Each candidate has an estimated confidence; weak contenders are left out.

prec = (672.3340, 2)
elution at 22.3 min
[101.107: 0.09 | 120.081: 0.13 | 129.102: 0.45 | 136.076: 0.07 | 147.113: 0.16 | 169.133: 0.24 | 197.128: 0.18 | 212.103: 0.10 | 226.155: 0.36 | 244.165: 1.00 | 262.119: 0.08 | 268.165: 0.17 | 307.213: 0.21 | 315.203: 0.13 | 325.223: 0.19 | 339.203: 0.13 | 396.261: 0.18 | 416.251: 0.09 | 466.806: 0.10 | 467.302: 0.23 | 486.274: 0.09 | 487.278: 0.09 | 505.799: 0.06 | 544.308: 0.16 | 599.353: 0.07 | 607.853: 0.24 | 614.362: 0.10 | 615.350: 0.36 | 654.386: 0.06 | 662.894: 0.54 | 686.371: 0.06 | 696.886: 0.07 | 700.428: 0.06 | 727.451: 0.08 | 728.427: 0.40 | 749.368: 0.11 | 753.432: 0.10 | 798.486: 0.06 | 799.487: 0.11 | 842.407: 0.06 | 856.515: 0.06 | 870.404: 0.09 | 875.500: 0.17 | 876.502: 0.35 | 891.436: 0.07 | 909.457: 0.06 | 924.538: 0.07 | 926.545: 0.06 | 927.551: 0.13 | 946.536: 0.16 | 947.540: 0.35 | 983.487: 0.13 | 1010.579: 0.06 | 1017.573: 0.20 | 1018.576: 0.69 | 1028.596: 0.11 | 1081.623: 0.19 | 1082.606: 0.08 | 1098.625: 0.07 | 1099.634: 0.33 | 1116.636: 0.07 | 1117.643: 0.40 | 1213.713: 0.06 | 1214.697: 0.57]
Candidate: GGFVICKEEYAK
Conf.: highly likely, 90%
Modifications: none; Chemical formula: C61H94N14O18S; Monoisotopic mass: 1342.6591 Da; Mass error: -4.2 ppm; Explained intensity: 11%; Backbone bonds with an ion: 4 of 11; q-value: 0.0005; From protein: Serine hydroxymethyltransferase (glyA, B2UM06); Position in protein: 382-393; Taxon: Akkermansia muciniphila; Precursor neutral mass: 1342.653 Da
Assigned peaks: imm. K (101.107), imm. F (120.081), y1-H2O (129.102), imm. Y (136.076), y1 (147.113), b3 (262.119), y6-H2O (749.368), y7 (870.404), y8 (983.487)
Probable co-eluting peptide: KPVAAFIAGATAPK/2 at m/z 671.40, with b2 (226.155), y2 (244.165), y3 (315.203), b3 (325.223), b4 (396.261), y4 (416.251), y6 (544.308), b6 (614.362), y7 (615.350), b7 (727.451), y8 (728.427), b8 (798.486), y9 (875.500), b10 (926.545), y10 (946.536), y11 (1017.573), b12 (1098.625), y12 (1116.636)

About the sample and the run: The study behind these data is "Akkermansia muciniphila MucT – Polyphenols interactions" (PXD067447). Sample source (organism): Akkermansia muciniphila ATCC BAA-835. Protein digestion was performed with trypsin. The peptide ions were fragmented by HCD; the mass spectrometer was Orbitrap Exploris 480.